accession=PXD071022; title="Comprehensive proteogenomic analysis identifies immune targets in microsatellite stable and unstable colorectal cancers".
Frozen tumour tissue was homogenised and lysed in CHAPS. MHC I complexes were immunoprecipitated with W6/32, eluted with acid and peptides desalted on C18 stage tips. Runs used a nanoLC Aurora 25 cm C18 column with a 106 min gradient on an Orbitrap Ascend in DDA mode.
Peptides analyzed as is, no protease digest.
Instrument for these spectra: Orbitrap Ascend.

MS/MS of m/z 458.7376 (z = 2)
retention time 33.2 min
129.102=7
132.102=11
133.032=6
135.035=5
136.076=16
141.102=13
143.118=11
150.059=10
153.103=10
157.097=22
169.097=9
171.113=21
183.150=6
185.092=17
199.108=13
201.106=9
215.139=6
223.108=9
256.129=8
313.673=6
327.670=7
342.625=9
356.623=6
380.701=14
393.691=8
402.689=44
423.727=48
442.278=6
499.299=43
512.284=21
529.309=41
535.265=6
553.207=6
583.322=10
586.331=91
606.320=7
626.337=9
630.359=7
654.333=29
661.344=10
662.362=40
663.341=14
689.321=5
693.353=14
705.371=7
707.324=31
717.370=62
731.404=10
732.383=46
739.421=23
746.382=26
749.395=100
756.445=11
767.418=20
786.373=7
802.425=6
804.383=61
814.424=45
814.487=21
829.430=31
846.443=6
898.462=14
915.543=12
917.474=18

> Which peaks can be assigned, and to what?
150.06 [y1 +M], 661.34 [y6], 732.38 [y7 +A], 829.43 [y8 +P], 185.09 [b2 +SP], 256.13 [b3 +A], 654.33 [b7], 327.67 [b7(2+)], 767.42 [b8 +L], 157.10 [a2], 626.34 [a7], 739.42 [a8]

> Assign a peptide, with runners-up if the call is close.
SPANRGALM
Confidence in the match: very high
Looks chimeric with: APSYGARPV (2+, m/z 459.25): 169.10 [b2], 215.14 [y2], 442.28 [y4], 499.30 [y5], 662.36 [y6], 749.40 [y7], 846.44 [y8]